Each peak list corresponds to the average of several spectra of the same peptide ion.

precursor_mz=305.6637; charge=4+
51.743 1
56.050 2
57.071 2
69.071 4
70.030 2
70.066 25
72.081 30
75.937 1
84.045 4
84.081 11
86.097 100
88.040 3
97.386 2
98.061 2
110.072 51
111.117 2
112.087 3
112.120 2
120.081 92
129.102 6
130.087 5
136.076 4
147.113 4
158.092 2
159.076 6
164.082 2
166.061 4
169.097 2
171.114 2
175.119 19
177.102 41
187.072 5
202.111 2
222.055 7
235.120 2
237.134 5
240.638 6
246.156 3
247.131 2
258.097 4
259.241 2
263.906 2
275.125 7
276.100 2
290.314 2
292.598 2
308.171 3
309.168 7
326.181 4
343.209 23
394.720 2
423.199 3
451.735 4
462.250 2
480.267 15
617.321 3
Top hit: LGFN(+0.98)AVHHPAR [99%]
Elemental formula: C55H82N18O14; Bond coverage: 7 of 10; Protein's organism: Escherichia coli; Order not fixed by the main ion series: L1-G2, N4-V6
Ion assignments:
70.066: imm(P)
72.081: imm(V)
86.097: imm(L/I)
110.072: imm(H)
112.087: imm(R-NH3)
120.081: imm(F)
158.092: y1-NH3
159.076: internal N(+0.98)A-CO
169.097: internal PA
171.114: b2
175.119: y1
187.072: internal N(+0.98)A
235.120: internal HP
237.134: internal VH
240.638: y4++
246.156: y2
247.131: internal HH-CO
275.125: internal HH
308.171: internal AVH
309.168: y5++
326.181: y3-NH3
343.209: y3
423.199: internal N(+0.98)AVH
451.735: y8++
462.250: y4-H2O
480.267: y4
617.321: y5

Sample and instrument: Sample from Escherichia coli. Fragment ions were generated by HCD.